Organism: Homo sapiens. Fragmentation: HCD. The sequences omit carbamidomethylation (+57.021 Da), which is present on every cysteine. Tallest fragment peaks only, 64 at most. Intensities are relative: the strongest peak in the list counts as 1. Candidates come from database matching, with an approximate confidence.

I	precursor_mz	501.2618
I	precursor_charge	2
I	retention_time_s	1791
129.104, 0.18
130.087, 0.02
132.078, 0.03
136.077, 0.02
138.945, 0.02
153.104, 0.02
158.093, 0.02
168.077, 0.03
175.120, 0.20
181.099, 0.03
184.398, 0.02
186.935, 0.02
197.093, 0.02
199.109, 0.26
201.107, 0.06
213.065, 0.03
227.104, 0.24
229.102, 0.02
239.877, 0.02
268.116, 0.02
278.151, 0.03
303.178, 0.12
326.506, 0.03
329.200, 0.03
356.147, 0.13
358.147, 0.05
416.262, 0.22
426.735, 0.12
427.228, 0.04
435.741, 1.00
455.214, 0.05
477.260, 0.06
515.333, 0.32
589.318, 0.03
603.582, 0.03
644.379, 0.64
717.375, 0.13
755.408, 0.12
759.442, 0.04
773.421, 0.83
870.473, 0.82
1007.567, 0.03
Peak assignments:
175.120 → y1
303.178 → y2
416.262 → y3
515.333 → y4
644.379 → y5
773.421 → y6
870.473 → y7
435.741 → y7++
229.102 → b2
358.147 → b3
158.093 → y1-NH3
755.408 → y6-H2O
426.735 → y7-H2O++
427.228 → y7-NH3++
201.107 → a2
199.109 → internal PE-CO
227.104 → internal PE
356.147 → internal PEE
455.214 → internal PEEV
Best candidate: MPEEVLQR
Est. probability: 99%
Also possible: none close
Theoretical neutral mass: 1000.5012 Da
Source protein: Geranylgeranyl transferase type-2 subunit beta (RABGGTB, P53611)
Position in protein: 315-322
Organism: Homo sapiens
Observed mass: 1000.509 Da
Order taken from the database: none